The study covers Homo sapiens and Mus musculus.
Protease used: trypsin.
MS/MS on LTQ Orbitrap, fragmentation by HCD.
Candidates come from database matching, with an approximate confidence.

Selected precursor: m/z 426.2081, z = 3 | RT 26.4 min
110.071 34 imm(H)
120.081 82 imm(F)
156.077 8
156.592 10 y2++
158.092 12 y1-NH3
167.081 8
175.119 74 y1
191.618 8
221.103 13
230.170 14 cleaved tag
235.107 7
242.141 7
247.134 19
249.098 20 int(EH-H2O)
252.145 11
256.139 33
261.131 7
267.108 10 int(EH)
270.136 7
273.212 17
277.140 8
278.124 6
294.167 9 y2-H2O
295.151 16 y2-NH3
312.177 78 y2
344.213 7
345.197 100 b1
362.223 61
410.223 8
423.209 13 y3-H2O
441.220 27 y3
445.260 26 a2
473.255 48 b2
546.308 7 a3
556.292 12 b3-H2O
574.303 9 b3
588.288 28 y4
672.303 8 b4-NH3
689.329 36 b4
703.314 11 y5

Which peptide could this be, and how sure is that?
1. (tmt)-DQTDFEHR (near certain, 99%)

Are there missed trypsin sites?
None.

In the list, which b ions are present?
b1, b2, b3 and b4.

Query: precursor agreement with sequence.
m/z calculated: 426.2088. Resulting error: -1.7 ppm.

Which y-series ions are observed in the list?
y1, y2, y3, y4 and y5.